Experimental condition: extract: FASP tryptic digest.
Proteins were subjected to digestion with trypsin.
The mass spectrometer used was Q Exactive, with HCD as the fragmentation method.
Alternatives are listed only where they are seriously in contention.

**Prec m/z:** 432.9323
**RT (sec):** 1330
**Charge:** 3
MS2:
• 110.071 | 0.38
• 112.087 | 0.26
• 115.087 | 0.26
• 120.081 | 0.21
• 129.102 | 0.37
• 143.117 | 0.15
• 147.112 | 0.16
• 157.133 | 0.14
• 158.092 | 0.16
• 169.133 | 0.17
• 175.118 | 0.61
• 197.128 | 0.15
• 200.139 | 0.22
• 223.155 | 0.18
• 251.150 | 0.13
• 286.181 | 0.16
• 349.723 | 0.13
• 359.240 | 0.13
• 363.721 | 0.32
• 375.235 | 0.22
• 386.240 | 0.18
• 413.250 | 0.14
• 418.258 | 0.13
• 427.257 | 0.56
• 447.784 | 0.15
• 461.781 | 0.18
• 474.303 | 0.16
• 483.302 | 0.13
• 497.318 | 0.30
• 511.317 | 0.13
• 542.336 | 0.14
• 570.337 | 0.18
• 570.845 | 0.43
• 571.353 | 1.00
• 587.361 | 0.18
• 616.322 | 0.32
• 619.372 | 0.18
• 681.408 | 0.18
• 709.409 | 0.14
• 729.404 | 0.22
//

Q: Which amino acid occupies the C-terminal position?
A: It is arginine (R).

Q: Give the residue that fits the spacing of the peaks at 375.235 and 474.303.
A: For a gap of 99.068, the match is valine (V), with residue mass 99.068.

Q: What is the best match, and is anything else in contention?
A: RGLVGSRPVVTR, probability 99%

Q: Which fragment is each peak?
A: immonium R-NH3 = 112.087; y1-NH3 = 158.092; internal-PV-CO = 169.133; y1 = 175.118; internal-PV = 197.128; y5++ = 286.181; b7++ = 363.721; y3 = 375.235; precursor-NH3+++ = 427.257; b9++ = 461.781; y4 = 474.303; b5 = 483.302; b10++ = 511.317; y10++ = 542.336; b6 = 570.337; y11++ = 570.845; y5 = 571.353; b7-NH3 = 709.409

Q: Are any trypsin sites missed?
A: Missed cleavages: 1; C-terminal to R1.

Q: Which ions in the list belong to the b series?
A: b5, b6, b7, b9 and b10.